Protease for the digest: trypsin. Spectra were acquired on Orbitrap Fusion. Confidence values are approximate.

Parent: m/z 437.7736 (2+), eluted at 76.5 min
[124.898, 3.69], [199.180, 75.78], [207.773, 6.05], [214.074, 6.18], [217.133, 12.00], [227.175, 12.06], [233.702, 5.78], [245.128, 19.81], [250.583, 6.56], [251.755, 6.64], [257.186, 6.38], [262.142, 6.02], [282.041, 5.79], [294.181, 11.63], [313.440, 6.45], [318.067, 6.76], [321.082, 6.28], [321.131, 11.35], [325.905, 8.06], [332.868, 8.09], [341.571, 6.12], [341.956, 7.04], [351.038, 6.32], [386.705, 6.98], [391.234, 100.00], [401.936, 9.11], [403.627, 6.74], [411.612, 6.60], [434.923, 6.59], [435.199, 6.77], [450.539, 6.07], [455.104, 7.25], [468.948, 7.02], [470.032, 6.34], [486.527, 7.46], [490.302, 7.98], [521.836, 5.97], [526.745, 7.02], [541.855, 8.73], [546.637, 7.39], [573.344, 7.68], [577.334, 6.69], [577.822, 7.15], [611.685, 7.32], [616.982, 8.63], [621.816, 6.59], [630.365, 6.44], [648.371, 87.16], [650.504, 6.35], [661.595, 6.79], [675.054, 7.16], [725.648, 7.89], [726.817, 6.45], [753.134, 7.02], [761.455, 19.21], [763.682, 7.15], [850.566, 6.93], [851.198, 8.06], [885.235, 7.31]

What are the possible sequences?
LLASVPFK (high)

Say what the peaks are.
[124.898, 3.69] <n/a>, [199.180, 75.78] <a2>, [207.773, 6.05] <n/a>, [214.074, 6.18] <n/a>, [217.133, 12.00] <PF-CO internal>, [227.175, 12.06] <b2>, [233.702, 5.78] <n/a>, [245.128, 19.81] <PF internal>, [250.583, 6.56] <n/a>, [251.755, 6.64] <n/a>, [257.186, 6.38] <n/a>, [262.142, 6.02] <n/a>, [282.041, 5.79] <n/a>, [294.181, 11.63] <y2>, [313.440, 6.45] <n/a>, [318.067, 6.76] <n/a>, [321.082, 6.28] <n/a>, [321.131, 11.35] <n/a>, [325.905, 8.06] <n/a>, [332.868, 8.09] <n/a>, [341.571, 6.12] <n/a>, [341.956, 7.04] <n/a>, [351.038, 6.32] <n/a>, [386.705, 6.98] <n/a>, [391.234, 100.00] <y3>, [401.936, 9.11] <n/a>, [403.627, 6.74] <n/a>, [411.612, 6.60] <n/a>, [434.923, 6.59] <n/a>, [435.199, 6.77] <n/a>, [450.539, 6.07] <n/a>, [455.104, 7.25] <n/a>, [468.948, 7.02] <n/a>, [470.032, 6.34] <n/a>, [486.527, 7.46] <n/a>, [490.302, 7.98] <y4>, [521.836, 5.97] <n/a>, [526.745, 7.02] <n/a>, [541.855, 8.73] <n/a>, [546.637, 7.39] <n/a>, [573.344, 7.68] <n/a>, [577.334, 6.69] <y5>, [577.822, 7.15] <n/a>, [611.685, 7.32] <n/a>, [616.982, 8.63] <n/a>, [621.816, 6.59] <n/a>, [630.365, 6.44] <y6-H2O>, [648.371, 87.16] <y6>, [650.504, 6.35] <n/a>, [661.595, 6.79] <n/a>, [675.054, 7.16] <n/a>, [725.648, 7.89] <n/a>, [726.817, 6.45] <n/a>, [753.134, 7.02] <n/a>, [761.455, 19.21] <y7>, [763.682, 7.15] <n/a>, [850.566, 6.93] <n/a>, [851.198, 8.06] <n/a>, [885.235, 7.31] <n/a>

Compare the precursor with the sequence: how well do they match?
The theoretical value, m/z 437.7735, yields a relative error of +0.3 ppm.

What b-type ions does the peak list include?
b2.

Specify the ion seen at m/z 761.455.
The annotation at m/z 761.455 is y7, which stands for the last 7 residues (LASVPFK), charge 1+.

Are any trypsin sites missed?
None were missed.